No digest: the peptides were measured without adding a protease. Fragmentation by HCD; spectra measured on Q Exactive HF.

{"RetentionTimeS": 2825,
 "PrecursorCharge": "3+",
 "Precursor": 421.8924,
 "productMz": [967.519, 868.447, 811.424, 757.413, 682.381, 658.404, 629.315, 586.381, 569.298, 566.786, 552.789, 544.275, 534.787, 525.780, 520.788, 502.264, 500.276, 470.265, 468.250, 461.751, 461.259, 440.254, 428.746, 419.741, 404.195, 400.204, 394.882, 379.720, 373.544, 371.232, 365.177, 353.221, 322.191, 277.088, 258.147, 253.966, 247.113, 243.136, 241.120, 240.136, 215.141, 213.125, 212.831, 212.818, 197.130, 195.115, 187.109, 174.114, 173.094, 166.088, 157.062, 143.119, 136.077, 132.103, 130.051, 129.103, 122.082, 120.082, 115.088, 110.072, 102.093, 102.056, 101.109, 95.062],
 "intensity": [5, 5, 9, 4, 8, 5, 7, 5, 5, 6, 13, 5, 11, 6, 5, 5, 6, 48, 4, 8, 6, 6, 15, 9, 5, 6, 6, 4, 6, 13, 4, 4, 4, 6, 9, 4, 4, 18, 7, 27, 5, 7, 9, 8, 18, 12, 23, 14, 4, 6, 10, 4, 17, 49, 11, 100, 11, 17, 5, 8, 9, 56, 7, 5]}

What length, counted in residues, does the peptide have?
It has 10 residues.

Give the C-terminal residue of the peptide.
L/I (leucine or isoleucine).

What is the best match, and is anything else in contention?
KELEEKVM[Oxidation]EL
P(correct): 99%

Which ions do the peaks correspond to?
a1 (101.109), imm(E) (102.056), y1 (132.103), b2-H2O (240.136), b2-NH3 (241.120), y2-H2O (243.136), b2 (258.147), b3-H2O (353.221), b3 (371.232), b7-H2O^2+ (419.741), b7^2+ (428.746), b4 (500.276), b8^2+ (502.264), b9^2+ (566.786), b5 (629.315), b6 (757.413)

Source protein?
Protein 4.1 (EPB41, P11171), residues 361 to 370.

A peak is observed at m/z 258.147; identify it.
mz=258.147; ion=b2; description=the first 2 residues (KE), charge 1+